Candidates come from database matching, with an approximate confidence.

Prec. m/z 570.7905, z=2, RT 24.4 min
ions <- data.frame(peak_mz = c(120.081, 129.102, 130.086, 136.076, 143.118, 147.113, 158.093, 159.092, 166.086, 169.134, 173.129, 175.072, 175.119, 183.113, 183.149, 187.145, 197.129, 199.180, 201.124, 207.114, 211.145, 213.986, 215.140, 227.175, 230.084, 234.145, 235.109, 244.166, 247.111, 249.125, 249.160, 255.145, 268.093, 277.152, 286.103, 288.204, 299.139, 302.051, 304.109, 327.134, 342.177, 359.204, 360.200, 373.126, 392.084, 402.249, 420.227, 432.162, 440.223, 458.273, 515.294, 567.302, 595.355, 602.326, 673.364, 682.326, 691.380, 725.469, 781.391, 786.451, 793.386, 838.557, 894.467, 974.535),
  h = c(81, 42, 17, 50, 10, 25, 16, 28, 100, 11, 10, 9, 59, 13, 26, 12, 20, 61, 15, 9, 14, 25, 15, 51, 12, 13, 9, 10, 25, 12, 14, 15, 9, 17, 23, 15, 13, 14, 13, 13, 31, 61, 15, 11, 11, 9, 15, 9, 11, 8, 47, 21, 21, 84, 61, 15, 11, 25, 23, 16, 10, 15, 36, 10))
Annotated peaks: y1 +K = 147.113, y2 +S = 234.145, y3 +W = 420.227, y4 +F = 567.302, y5 +D = 682.326, y6 +V = 781.391, y7 +L = 894.467, b2 +VM(+15.99) = 247.111, b3 +L = 360.200, y1-H2O = 129.102, y1-NH3 = 130.086, b2-CH4SO = 183.113, imm F = 120.081, imm W = 159.092
Matches:
- VM(+15.99)LVDFWSK: high, 99%
Modified residues: oxidation on M2
Formula: C54H81N11O14S
Precursor error: -1.8 ppm
Share of listed intensity explained: 24%
Bonds covered: 7 of 8
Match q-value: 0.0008
Order not shown by the fragments: V1-M2

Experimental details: The proteins were cleaved with trypsin. Mass spectrometer: Q Exactive HF. Fragmentation method: HCD.